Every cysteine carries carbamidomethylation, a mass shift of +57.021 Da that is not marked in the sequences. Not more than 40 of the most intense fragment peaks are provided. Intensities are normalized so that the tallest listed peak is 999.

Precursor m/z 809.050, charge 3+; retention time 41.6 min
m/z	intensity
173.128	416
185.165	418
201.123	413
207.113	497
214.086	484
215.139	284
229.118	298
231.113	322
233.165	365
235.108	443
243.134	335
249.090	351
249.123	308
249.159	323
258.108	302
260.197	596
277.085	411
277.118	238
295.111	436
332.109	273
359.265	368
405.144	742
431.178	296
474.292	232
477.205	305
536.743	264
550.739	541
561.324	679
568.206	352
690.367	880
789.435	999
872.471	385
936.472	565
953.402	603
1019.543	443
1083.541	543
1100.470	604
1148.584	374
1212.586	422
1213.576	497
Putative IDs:
#1 M[Oxidation]EQYKQEFIEFM[Oxidation]VESDVLK (99%)
Mods: oxidation on M1 and oxidation on M12
Calculated mass: 2424.1229 Da
Matched intensity: 77%
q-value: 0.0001
Assignments:
260.197 y(2)
359.265 y(3)
474.292 y(4)
561.324 y(5)
690.367 y(6)
789.435 y(7)
936.472 y(8)
1083.541 y(9)
1212.586 y(10)
277.085 b(2)
405.144 b(3)
568.206 b(4)
953.402 b(7)
477.205 b(7)^2
1100.470 b(8)
550.739 b(8)^2
872.471 y(8)-64
1019.543 y(9)-64
1148.584 y(10)-64
249.090 a(2)
201.123 int. VE-28
215.139 int. IE-28
229.118 int. VE
243.134 int. IE
249.123 int. EF-28
258.108 int. EQ
277.118 int. EF
295.111 int. FM[Oxidation]
332.109 int. ESD
431.178 int. VESD

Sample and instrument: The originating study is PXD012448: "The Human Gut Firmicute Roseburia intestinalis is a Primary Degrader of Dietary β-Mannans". Species sampled: Roseburia intestinalis L1-82. For digestion, trypsin was used. The peptide ions were fragmented by HCD; the mass spectrometer was Q Exactive.